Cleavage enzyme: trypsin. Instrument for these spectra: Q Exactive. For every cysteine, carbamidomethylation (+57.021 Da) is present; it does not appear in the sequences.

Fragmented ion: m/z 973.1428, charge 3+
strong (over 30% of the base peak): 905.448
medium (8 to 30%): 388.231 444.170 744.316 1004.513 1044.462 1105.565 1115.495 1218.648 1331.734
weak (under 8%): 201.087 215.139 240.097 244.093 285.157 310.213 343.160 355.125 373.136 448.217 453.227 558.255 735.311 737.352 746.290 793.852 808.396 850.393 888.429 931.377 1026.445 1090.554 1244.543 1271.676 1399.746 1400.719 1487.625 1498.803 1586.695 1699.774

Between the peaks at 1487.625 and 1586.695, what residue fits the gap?
Here the gap is 99.070, a match for valine (V) with its residue mass of 99.068.

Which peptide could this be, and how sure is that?
1) EREESDNALAEQDVIITVPASFDAAAR, probability 99%

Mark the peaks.
y9 = 905.448 | y11 = 1105.565 | y12 = 1218.648 | b9 = 1044.462 | y10 = 1004.513 | b13++ = 744.316 | b10 = 1115.495 | y4 = 388.231 | y13 = 1331.734 | int. AEQD = 444.170 | b14++ = 793.852 | b11 = 1244.543 | b14 = 1586.695 | int. QD = 244.093 | b13 = 1487.625 | b8 = 931.377 | y9++ = 453.227 | int. EQD-H2O = 355.125 | y7 = 737.352 | int. EQD = 373.136 | b6 = 746.290 | y8 = 808.396 | int. AE = 201.087 | b15 = 1699.774 | int. QDV = 343.160 | b15++ = 850.393 | int. IT = 215.139 | b10++ = 558.255 | y9-NH3 = 888.429 | b9-H2O = 1026.445 | b13-H2O++ = 735.311

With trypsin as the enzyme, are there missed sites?
1: after R2.

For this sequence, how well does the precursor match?
Theory gives m/z 973.1440; the error is then -1.2 ppm.

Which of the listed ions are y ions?
y4, y7, y8, y9, y10, y11, y12 and y13.

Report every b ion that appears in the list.
b6, b8, b9, b10, b11, b13, b14 and b15.